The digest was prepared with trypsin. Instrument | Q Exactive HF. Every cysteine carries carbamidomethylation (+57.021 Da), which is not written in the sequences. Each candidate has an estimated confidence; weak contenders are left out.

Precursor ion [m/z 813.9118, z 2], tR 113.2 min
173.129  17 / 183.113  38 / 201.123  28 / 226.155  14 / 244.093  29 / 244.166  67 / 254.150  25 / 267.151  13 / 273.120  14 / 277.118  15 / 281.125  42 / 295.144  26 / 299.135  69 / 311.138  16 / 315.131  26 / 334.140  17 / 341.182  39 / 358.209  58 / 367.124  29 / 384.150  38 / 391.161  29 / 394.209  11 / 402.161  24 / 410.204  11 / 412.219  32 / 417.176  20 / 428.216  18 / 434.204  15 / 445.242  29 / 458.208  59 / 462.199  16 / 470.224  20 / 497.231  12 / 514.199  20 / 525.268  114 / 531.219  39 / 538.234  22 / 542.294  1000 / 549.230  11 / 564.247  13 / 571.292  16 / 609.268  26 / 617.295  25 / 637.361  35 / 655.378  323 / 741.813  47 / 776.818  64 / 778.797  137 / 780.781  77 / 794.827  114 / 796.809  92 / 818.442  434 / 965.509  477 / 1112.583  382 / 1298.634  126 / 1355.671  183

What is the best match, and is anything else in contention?
LSAGGEFFYLPSNPK (99%)

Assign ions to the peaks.
542.294 y5, 965.509 y8, 818.442 y7, 1112.583 y9, 655.378 y6, 1355.671 y12, 1298.634 y11, 525.268 y5-17, 299.135 internal-PSN, 244.166 y2, 458.208 internal-FFY, 358.209 y3, 281.125 internal-PSN-18, 341.182 y3-17, 183.113 b2-18, 637.361 y6-18, 412.219 internal-LPSN, 445.242 y4, 244.093 internal-GGE, 391.161 internal-GGEF, 201.123 b2, 315.131 internal-AGGE, 295.144 internal-FF, 254.150 b3-18, 428.216 y4-17, 173.129 a2, 334.140 internal-GEF, 571.292 internal-FFYL, 311.138 internal-FY, 277.118 internal-EF, 226.155 y2-18, 273.120 internal-SAGG, 267.151 internal-FF-28, 497.231 b6-18

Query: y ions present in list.
y2, y3, y4, y5, y6, y7, y8, y9, y11 and y12.

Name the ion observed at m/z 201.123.
The ion b2 accounts for m/z 201.123: the first 2 residues (LS), charge 1+.

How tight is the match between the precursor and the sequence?
Error +0.1 ppm vs. calculated m/z 813.9118.